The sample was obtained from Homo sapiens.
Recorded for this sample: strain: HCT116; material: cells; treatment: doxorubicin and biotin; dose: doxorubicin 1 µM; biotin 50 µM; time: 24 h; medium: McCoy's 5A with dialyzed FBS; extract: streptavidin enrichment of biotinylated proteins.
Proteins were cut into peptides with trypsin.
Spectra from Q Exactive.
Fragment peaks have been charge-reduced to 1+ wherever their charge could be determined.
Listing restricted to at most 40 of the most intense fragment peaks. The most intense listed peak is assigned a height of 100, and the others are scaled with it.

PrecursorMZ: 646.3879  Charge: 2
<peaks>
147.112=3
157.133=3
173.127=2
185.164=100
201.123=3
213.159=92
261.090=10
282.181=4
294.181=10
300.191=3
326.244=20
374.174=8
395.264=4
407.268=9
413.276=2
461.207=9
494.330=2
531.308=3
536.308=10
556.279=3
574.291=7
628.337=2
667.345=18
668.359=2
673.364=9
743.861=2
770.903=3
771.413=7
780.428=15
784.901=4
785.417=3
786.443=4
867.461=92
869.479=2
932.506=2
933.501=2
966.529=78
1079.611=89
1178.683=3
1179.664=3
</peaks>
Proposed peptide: LVIVSLMELFK, probability 99%
Mods: none | Elemental formula: C62H106N12O15S | Share of listed intensity explained: 90% | Bonds covered: 10 of 10 | Organism: Homo sapiens
Peak identities: 147.112 is y1; 294.181 is y2; 407.268 is y3; 536.308 is y4; 667.345 is y5; 780.428 is y6; 867.461 is y7; 966.529 is y8; 1079.611 is y9; 1178.683 is y10; 213.159 is b2; 326.244 is b3; 531.308 is y9-H2O^2; 494.330 is b5-H2O; 185.164 is a2; 173.127 is int(SL-CO); 201.123 is int(SL); 261.090 is int(ME); 282.181 is int(IVS-H2O); 300.191 is int(IVS); 374.174 is int(LME); 413.276 is int(IVSL); 461.207 is int(SLME)